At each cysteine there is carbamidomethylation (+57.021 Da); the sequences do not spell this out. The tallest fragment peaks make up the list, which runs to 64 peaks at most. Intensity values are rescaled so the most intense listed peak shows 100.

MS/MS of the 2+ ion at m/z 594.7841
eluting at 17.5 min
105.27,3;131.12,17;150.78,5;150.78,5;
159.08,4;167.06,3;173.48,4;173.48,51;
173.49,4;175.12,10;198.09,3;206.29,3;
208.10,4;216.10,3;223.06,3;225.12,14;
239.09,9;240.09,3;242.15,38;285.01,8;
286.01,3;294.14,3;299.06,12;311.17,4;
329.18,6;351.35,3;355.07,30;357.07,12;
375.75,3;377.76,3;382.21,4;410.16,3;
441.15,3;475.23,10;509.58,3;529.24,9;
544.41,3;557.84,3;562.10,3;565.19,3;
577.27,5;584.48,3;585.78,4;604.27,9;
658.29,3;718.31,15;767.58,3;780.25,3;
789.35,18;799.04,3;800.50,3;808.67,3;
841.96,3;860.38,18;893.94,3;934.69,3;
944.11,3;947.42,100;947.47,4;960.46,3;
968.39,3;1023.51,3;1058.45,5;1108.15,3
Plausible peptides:
* LQSAANEANDR (prob. 0.99)
Molecular formula: C46H77N17O20; Error: +0.5 ppm; Bonds covered: 7 of 10; Residues the ladder does not order: L1-Q2, A8-D10
Interpreted peaks: y9 (947.42) | b2 (242.15) | y7 (789.35) | y8 (860.38) | y6 (718.31) | b2-NH3 (225.12) | y1 (175.12) | y4 (475.23) | y5 (604.27) | y10-H2O(2+) (529.24) | b3 (329.18) | y10-NH3 (1058.45) | precursor-H2O(2+) (585.78) | b4-H2O (382.21) | int(SA) (159.08) | b3-H2O (311.17) | int(QS) (216.10) | int(QS-H2O) (198.09)

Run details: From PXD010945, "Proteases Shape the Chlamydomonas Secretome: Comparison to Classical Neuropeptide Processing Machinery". The analysed material came from Chlamydomonas reinhardtii. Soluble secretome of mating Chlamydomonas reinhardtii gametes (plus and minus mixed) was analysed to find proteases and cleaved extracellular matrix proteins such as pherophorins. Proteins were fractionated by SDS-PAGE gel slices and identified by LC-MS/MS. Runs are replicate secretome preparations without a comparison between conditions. Recorded for this sample: material: soluble secretome of mating gametes; extract: SDS-PAGE gel slice, tryptic digest. The digestion used trypsin. Instrument and fragmentation method: Orbitrap Fusion, HCD.